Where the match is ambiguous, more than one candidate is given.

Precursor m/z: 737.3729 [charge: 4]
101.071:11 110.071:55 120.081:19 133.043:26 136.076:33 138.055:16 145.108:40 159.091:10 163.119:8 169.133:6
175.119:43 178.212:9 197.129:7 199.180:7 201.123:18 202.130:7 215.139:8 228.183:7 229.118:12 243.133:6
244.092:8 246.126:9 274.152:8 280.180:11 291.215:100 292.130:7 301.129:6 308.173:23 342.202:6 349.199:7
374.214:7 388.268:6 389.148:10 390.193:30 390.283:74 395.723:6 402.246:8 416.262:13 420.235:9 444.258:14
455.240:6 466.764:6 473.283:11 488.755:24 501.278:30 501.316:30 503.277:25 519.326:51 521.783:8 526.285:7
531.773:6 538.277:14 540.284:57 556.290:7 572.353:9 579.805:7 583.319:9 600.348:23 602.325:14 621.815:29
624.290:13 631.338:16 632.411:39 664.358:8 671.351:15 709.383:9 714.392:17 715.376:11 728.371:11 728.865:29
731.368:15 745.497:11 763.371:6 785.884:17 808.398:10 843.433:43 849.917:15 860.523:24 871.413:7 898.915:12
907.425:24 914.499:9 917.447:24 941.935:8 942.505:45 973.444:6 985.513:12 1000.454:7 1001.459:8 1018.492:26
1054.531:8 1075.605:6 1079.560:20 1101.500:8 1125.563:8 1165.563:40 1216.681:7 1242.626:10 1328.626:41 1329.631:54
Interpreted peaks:
291.215 → y1 +K(+144.10)
390.283 → y2 +V
519.326 → y3 +E
632.411 → y4 +I
745.497 → y5 +L
860.523 → y6 +D
274.152 → b1 +(+144.10)-E
444.258 → b3 +GL
501.278 → b4 +G
600.348 → b5 +V
714.392 → b6 +N
843.433 → b7 +E
942.505 → b8 +V
1079.560 → b9 +H
540.284 → b9++
1242.626 → b10 +Y
621.815 → b10++
671.351 → b11++ +V
728.865 → b12++ +D
785.884 → b13++ +N
849.917 → b14++ +Q
907.425 → b15++ +D
1101.500 → b18++ +C(+57.02)ID
501.316 → y3-H2O
1165.563 → y18-NH3++
531.773 → b9-NH3++
898.915 → b15-NH3++
416.262 → a3
473.283 → a4
572.353 → a5
201.123 → internal EV-CO
215.139 → internal IE-CO
229.118 → internal EV
243.133 → internal IE
244.092 → internal NE
301.129 → internal HY
342.202 → internal IDL
389.148 → internal DC(+57.02)I
101.071 → Imm-Q
110.071 → Imm-H
133.043 → Imm-C(cam)
136.076 → Imm-Y
145.108 → intact tag
Suggested sequence: (+144.10)-EGLGVNEVHYVDNQDC(+57.02)IDLIEVK(+144.10) (prob. 99%)
Chemical formula: C122[13C]6H204N32[15N]2O43S
Theoretical neutral mass: 2945.4684 Da
Protein: Unconventional myosin-VI (Myo6, Q64331)
Protein positions: 499-521

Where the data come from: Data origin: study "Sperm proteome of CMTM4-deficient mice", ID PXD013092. In terms of species, the sample is from Mus musculus. Conditions of this sample: material: sperm; itraq mix: Cmtm4 knockout and wild type. enzyme=trypsin. Data were collected on Q Exactive.